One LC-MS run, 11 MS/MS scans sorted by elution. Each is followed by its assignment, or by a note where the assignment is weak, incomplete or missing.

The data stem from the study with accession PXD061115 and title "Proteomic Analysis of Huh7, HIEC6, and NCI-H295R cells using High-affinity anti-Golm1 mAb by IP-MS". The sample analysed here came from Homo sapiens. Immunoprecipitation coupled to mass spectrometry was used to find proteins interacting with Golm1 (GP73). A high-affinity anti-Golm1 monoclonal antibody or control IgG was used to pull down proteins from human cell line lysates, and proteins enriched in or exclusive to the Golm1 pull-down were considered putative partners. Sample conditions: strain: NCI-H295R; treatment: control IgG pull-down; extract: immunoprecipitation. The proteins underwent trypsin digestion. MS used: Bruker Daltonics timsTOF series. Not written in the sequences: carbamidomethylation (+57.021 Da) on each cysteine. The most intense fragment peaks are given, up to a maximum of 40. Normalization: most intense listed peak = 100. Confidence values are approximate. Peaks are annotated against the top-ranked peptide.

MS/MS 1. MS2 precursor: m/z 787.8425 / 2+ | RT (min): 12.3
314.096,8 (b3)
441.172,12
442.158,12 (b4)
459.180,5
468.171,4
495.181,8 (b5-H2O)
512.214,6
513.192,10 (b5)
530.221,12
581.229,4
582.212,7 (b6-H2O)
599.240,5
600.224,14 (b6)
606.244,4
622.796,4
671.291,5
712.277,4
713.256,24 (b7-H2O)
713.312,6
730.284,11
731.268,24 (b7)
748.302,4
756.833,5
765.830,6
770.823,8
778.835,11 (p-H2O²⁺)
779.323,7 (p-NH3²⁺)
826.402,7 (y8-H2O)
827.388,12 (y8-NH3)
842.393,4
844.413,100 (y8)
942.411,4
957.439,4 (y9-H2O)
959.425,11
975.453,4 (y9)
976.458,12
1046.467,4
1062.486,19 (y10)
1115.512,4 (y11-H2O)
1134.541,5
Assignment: N[Ammonia-loss]TDQASMPDNTAAQK
Match probability: 35%

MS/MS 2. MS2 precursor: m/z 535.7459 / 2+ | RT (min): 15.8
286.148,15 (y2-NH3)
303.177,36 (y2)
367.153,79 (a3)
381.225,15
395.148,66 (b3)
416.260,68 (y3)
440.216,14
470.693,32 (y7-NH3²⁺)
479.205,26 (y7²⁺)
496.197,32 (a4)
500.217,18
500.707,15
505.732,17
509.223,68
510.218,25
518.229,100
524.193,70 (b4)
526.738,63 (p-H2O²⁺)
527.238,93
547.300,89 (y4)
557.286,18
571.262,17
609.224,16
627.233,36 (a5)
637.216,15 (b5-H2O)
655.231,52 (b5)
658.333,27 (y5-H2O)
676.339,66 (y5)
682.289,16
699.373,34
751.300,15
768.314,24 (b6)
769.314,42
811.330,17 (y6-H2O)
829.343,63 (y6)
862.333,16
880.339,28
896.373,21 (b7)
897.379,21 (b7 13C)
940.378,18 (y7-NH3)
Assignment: LQEEMLQR with an aluminium ion in place of three protons (+23.958 Da) (unlocalised)
Match probability: 90%

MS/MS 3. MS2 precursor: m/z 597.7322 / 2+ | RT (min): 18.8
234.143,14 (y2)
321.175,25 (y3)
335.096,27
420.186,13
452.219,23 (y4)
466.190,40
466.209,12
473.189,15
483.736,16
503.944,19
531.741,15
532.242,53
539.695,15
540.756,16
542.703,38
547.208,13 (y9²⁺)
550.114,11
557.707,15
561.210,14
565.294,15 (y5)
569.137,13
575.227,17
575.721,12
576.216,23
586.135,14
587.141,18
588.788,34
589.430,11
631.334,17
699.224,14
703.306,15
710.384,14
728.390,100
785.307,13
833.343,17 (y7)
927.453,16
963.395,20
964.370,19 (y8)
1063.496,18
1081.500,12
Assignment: TEMEDLMSSK and an aluminium ion in place of three protons (+23.958 Da), position not fixed by the fragments
Match probability: 90%

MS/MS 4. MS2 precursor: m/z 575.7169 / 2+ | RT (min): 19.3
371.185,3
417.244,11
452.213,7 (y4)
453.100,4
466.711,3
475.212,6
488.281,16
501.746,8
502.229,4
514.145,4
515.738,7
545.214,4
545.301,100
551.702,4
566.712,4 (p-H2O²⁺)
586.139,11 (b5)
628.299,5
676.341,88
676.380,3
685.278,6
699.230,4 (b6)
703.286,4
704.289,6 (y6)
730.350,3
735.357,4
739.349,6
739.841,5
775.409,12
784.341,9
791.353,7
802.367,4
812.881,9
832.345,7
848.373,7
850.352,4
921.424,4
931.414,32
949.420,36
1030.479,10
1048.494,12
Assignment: ADMEDLMSSK + an aluminium ion in place of three protons (+23.958 Da) (site open)
Match probability: 40%

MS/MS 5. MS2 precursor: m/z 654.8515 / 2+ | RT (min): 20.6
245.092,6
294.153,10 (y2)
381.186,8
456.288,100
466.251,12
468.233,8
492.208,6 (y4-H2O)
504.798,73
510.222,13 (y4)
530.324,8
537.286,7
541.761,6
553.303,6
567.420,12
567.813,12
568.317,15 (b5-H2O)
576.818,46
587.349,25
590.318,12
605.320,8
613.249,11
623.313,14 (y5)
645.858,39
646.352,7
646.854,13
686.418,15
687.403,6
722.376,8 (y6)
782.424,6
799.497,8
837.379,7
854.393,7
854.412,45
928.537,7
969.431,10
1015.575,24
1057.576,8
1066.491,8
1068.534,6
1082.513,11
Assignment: FVIPEVLSEM[Oxidation]K picked at isotope +1
Match probability: 50%

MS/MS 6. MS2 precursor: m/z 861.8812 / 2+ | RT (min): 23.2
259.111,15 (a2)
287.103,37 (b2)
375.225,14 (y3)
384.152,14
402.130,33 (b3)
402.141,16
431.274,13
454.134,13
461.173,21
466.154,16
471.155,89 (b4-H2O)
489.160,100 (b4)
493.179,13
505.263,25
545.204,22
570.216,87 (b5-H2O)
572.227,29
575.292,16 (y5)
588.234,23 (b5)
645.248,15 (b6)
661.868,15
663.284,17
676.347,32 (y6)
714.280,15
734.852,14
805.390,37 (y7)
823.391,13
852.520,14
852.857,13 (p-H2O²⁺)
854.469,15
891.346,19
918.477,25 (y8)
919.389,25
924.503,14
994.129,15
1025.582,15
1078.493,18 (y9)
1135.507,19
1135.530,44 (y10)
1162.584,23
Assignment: [Delta:H(2)C(2)]-MEDSVGCLETAEEVK
Match probability: 90%
Calculated monoisotopic mass: 1721.7488 Da
Order taken from the database: M1-E2, A11-E12, E13-K15

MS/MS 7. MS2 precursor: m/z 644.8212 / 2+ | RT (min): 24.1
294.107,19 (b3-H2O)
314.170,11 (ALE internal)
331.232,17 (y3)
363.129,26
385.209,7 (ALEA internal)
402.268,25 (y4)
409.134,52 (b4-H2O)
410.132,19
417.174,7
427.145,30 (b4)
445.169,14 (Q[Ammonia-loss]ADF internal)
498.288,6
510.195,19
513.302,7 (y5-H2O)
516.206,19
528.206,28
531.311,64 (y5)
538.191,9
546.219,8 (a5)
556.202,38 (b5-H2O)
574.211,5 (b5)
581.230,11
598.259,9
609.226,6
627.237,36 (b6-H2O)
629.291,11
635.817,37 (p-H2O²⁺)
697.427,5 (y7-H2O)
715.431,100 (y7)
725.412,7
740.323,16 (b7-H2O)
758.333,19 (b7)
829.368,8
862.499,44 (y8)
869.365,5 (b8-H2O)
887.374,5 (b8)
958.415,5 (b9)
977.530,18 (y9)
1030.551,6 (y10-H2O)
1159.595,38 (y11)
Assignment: EQ[Ammonia-loss]ADFALEALAK
Match probability: 35%
Could also be: EQ[Ammonia-loss]ADFAIEALAK, probability 35%

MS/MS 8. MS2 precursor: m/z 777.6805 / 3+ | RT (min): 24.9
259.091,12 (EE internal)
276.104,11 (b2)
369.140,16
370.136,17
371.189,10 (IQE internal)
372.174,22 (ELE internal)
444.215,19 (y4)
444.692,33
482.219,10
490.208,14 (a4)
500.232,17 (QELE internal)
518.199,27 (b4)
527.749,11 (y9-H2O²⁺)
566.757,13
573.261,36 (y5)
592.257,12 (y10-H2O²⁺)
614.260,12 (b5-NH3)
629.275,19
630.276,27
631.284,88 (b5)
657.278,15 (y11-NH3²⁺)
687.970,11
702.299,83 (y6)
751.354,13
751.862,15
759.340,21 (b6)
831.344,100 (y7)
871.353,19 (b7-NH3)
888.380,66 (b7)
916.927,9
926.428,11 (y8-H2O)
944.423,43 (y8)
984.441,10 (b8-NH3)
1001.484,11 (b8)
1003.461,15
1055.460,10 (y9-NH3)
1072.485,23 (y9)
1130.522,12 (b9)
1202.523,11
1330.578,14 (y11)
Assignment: M[Oxidation]QQNIQELEEQLEEEES[Dehydrated]AR
Match probability: 55%
Could also be: M[Oxidation]QQNIQELEEQLEEEE[Dehydrated]SAR, probability 30%

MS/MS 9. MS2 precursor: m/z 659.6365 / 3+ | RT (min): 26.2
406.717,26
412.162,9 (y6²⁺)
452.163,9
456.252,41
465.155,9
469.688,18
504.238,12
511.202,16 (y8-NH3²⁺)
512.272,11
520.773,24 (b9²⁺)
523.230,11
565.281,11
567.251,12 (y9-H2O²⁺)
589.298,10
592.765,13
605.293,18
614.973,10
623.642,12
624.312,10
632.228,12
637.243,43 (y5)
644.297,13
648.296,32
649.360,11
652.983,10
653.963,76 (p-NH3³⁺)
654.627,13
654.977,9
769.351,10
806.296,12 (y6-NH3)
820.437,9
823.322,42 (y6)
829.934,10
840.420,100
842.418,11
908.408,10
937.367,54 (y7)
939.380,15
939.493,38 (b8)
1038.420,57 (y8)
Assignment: YPIEH[Oxidation]GIITNWDDMEK
Match probability: 25%
Could also be: YP[Oxidation]IEHGIITNWDDMEK, probability 15%

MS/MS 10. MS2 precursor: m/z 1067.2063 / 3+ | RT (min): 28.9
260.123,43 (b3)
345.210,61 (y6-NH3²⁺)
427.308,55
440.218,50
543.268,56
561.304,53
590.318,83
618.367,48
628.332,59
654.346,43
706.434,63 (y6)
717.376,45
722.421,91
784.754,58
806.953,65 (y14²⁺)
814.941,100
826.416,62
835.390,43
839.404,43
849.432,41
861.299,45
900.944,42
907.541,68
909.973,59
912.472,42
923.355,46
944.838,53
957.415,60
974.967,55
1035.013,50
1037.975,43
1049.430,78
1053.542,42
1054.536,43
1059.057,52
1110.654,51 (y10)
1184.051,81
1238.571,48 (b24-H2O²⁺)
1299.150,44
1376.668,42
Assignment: TTGIVM[Oxidation]DSGDGVTHTVPIYEGYALPHAILR
Match probability: 15%
Could also be: TTGIVMDSGDGVTHTVP[Oxidation]IYEGYALPHAILR, probability 15%; TTGIVMDSGDGVTH[Oxidation]TVPIYEGYALPHAILR, probability 5%

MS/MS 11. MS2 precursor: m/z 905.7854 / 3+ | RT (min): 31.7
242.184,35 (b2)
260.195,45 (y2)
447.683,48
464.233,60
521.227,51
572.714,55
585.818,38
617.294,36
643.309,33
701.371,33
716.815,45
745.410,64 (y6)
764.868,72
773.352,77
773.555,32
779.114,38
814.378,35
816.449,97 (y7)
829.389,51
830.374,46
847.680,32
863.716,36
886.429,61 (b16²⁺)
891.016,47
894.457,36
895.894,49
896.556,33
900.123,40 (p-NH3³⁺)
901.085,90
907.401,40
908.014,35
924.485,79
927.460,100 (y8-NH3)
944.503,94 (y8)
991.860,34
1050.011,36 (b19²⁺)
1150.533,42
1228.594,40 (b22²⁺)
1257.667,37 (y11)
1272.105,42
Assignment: KLDGETTDLQDQ[Deamidated]IAELQAQIDELK
Match probability: 30%
Could also be: KLDGETTDLQ[Deamidated]DQIAELQAQIDELK, probability 30%; KLDGETTDLQDQIAELQAQIDELK picked at isotope +1, probability 10%